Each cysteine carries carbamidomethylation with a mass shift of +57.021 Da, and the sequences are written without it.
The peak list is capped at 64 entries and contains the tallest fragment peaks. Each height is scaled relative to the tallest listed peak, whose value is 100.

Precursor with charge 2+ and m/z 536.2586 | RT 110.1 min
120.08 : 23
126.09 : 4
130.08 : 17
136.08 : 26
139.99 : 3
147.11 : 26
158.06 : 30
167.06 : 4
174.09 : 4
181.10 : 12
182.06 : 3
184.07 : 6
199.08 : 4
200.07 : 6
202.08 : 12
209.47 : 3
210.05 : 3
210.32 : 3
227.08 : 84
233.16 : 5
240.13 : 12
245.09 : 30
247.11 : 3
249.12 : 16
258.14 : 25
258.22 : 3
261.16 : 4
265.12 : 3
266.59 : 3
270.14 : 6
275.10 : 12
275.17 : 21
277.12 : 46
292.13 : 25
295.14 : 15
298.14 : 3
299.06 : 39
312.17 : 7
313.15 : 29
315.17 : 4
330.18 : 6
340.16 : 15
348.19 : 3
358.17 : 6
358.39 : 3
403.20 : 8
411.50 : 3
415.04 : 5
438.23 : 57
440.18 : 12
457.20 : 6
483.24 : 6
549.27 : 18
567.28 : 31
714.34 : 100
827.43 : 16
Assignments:
  147.11 y1
  275.17 y2
  438.23 y3
  567.28 y4
  714.34 y5
  827.43 y6
  158.06 b1
  245.09 b2
  358.17 b3
  258.14 y2-NH3
  549.27 y4-H2O
  227.08 b2-H2O
  340.16 b3-H2O
  330.18 a3
  233.16 internal-LF-CO
  249.12 internal-FE-CO
  261.16 internal-LF
  277.12 internal-FE
  292.13 internal-YQ
  348.19 internal-SLF
  440.18 internal-FEY
  120.08 Imm-F
  136.08 Imm-Y
Sequence: (+43.01)-NSLFEYQK, probability 0.90
Modifications: carbamylation on the N-terminus; Theoretical neutral mass: 1070.5033 Da; Mass error: -0.6 ppm; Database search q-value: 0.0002; Protein: Fibrinogen alpha chain (FGA, P02671); Measured neutral mass: 1070.503 Da

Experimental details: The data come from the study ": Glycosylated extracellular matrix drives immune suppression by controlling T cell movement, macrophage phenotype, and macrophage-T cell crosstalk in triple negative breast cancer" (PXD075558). Taxon: Homo sapiens. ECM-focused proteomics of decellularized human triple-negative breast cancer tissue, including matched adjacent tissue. Proteins were cut into peptides with trypsin. The measurements were made on Q Exactive.